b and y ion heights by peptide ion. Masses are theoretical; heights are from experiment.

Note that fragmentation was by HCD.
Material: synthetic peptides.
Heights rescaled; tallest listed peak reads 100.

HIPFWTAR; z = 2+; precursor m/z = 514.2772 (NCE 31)
175.119 2.1 y1; 251.150 32.0 b2
347.204 0.3 y3; 389.206 1.8 y6^2
445.748 0.2 y7^2; 533.283 1.3 y4
680.352 1.9 y5; 681.351 0.6 b5
777.404 100.0 y6; 782.398 1.6 b6
890.488 3.2 y7

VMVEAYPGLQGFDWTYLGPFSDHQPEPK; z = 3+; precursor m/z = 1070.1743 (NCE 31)
147.113 8.9 y1; 231.116 100.0 b2
244.166 68.5 y2; 330.185 19.3 b3
459.227 9.6 b4; 470.261 67.6 y4
530.264 19.7 b5; 591.283 6.1 y10^2
598.320 6.3 y5; 619.794 7.9 y11^2
693.328 9.1 b6; 735.378 33.0 y6
850.405 5.2 y7; 901.431 14.5 y15^2
937.437 10.8 y8; 958.944 3.9 y16^2
1060.989 8.4 y18^2; 1084.506 5.6 y9
1125.019 4.1 y19^2; 1181.559 33.7 y10
1181.561 33.7 y20^2; 1238.580 72.9 y11
1258.598 66.0 y22^2; 1340.129 4.3 y23^2
1351.664 25.7 y12; 1514.727 28.2 y13
1615.775 19.5 y14; 1801.854 5.3 y15
1916.881 4.0 y16

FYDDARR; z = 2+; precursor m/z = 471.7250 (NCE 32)
175.119 92.7 y1; 259.146 100.0 y4^2
311.139 15.0 b2; 316.659 23.1 y5^2
398.191 54.6 y6^2; 402.257 18.3 y3
426.166 6.8 b3; 517.284 12.3 y4
632.311 26.5 y5; 768.331 15.3 b6
795.374 18.8 y6

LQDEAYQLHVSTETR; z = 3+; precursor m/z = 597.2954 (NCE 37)
175.119 10.5 y1; 242.150 20.8 b2
276.167 44.4 y2; 357.177 6.5 b3
405.209 7.3 y3; 415.212 21.9 y7^2
471.754 9.1 y8^2; 506.257 8.4 y4
535.783 2.4 y9^2; 557.257 1.5 b5
593.289 73.6 y5; 617.315 15.1 y10^2
652.833 12.0 y11^2; 692.357 72.2 y6
720.320 2.2 b6; 774.868 9.2 y13^2
829.416 100.0 y7; 942.500 54.7 y8
1070.559 30.0 y9; 1233.622 10.0 y10
1304.659 2.6 y11

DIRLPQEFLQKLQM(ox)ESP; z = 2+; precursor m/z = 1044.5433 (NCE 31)
203.103 8.9 y2; 385.219 28.2 b3
479.181 5.1 y4; 498.303 35.4 b4
607.239 12.1 y5; 684.885 5.4 b11^2
723.415 19.1 b6; 741.427 26.3 b12^2
805.457 34.5 b13^2; 848.418 22.0 y7
852.457 35.9 b7; 878.974 14.1 b14^2
930.488 7.8 y15^2; 943.496 23.2 b15^2
987.012 100.0 b16^2; 987.030 100.0 y16^2
999.526 37.6 b8; 1112.610 53.9 b9
1240.668 63.7 b10; 1368.763 27.2 b11
1481.848 12.5 b12